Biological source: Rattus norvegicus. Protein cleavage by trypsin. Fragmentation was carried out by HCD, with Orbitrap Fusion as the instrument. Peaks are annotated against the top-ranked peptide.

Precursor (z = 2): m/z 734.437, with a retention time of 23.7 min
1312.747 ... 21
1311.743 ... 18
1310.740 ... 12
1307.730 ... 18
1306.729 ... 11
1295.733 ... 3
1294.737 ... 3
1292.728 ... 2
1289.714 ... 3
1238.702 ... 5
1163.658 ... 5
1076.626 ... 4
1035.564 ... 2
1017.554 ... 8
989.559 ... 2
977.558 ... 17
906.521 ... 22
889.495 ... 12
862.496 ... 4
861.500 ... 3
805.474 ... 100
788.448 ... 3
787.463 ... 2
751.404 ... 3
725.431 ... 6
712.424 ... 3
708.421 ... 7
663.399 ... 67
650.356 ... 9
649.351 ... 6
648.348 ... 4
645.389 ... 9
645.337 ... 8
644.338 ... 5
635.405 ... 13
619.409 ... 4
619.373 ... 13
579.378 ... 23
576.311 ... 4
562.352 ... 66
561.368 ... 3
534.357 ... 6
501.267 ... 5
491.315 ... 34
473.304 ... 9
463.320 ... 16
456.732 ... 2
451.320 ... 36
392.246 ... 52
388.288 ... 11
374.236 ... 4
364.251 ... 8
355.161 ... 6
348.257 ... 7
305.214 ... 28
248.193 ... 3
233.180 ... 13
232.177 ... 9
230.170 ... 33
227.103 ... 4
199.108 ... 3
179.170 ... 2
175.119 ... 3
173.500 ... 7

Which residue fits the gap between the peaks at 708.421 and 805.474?
The gap is 97.053, which matches proline (P), residue mass 97.053.

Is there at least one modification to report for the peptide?
Yes, record a TMTpro tag on the N-terminus and a TMTpro tag on K8.

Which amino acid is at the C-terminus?
Lysine [K].

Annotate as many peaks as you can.
ion	m/z
y1 +K(+304.21)	451.320
y2 +Q	579.378
y3 +E	708.421
y4 +P	805.474
y5 +T	906.521
y6 +A	977.558
y7 +V	1076.626
b1 +(+304.21)-S	392.246
b2 +V	491.315
b3 +A	562.352
b4 +T	663.399
b6 +PE	889.495
b7 +Q	1017.554
y2-H2O	561.368
y4-H2O	787.463
y4-NH3	788.448
b2-H2O	473.304
b4-H2O	645.389
a1	364.251
a2	463.320
a3	534.357
a4	635.405
a6	861.500
a7	989.559
p-H2O++	725.431
TP internal	199.108
PE internal	227.103
PEQ internal	355.161
intact tag	305.214

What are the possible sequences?
(+304.21)-SVATPEQK(+304.21)
Confidence: 99%

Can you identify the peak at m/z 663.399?
The ion observed at m/z 663.399 is b4. It represents the first 4 residues (SVAT), charge 1+.

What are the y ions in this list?
y1, y2, y3, y4, y5, y6 and y7.

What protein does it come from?
Glutathione hydrolase 1 proenzyme (Ggt1, P07314), residues 301 to 308.

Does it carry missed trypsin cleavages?
Missed cleavages: none.